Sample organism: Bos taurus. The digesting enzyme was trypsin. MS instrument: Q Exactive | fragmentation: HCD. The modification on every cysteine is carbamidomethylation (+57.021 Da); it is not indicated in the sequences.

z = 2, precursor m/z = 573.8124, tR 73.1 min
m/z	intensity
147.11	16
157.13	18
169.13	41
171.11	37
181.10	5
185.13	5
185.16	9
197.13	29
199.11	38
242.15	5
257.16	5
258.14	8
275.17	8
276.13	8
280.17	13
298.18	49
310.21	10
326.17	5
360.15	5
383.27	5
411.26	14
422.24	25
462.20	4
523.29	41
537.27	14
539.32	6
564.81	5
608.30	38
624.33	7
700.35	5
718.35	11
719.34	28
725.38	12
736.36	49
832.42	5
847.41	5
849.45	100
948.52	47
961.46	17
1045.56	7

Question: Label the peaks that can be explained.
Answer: 147.11 is y1 +K | 275.17 is y2 +Q | 422.24 is y3 +F | 537.27 is y4 +D | 608.30 is y5 +A | 736.36 is y6 +Q | 849.45 is y7 +L | 948.52 is y8 +V | 1045.56 is y9 +P | 523.29 is y9 2+ | 199.11 is b2 +TP | 298.18 is b3 +V | 411.26 is b4 +L | 539.32 is b5 +Q | 725.38 is b7 +AD | 257.16 is y2-H2O | 258.14 is y2-NH3 | 718.35 is y6-H2O | 719.34 is y6-NH3 | 832.42 is y7-NH3 | 181.10 is b2-H2O | 280.17 is b3-H2O | 171.11 is a2 | 383.27 is a4 | 564.81 is precursor-H2O 2+ | 169.13 is int PV-CO | 197.13 is int PV | 242.15 is int LQ | 276.13 is int FQ | 310.21 is int PVL | 462.20 is int QADF | 624.33 is int PVLQAD

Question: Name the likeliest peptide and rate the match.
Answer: TPVLQADFQK - 0.99

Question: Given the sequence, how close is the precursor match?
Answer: The calculated value is m/z 573.8113, and the resulting error is +1.9 ppm.

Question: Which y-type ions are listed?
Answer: y1, y2, y3, y4, y5, y6, y7, y8 and y9.